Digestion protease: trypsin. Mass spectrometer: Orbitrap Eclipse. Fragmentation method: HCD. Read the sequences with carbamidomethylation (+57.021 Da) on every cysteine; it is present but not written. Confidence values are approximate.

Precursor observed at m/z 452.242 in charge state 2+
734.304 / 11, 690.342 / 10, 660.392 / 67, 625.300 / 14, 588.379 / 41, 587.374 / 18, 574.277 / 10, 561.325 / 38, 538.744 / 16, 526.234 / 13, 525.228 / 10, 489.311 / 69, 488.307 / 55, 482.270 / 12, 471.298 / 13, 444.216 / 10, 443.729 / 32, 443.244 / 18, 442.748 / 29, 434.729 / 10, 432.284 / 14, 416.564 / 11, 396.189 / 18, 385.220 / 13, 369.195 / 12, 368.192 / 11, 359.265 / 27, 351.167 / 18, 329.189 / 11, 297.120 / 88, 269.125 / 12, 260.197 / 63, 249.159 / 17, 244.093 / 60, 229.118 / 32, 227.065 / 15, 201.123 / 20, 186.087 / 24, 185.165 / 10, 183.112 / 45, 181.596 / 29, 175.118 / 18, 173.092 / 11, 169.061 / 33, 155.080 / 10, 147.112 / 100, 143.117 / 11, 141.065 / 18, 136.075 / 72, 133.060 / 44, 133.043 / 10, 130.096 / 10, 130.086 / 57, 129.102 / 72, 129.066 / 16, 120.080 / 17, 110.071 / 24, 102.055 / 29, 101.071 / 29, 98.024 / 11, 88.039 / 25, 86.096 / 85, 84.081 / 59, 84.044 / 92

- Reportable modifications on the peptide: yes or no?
  No, nothing to report.

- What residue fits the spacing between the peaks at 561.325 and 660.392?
  The observed gap, 99.067, agrees with the residue mass of valine (V), 99.068.

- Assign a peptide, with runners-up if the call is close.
  * DQVETALK [0.99]

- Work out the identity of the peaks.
  84.044 -> imm E-H2O | 84.081 -> imm K-NH3 | 86.096 -> imm L/I | 88.039 -> a(1) | 101.071 -> imm Q | 102.055 -> imm E | 129.102 -> y(1)-H2O | 130.086 -> y(1)-NH3 | 147.112 -> y(1) | 227.065 -> b(2)-NH3 | 244.093 -> b(2) | 260.197 -> y(2) | 432.284 -> y(4) | 443.729 -> precursor-NH3^2 | 561.325 -> y(5) | 660.392 -> y(6)

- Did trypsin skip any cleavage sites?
  Missed sites: 0.

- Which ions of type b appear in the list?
  b2.

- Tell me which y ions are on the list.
  y1, y2, y4, y5 and y6.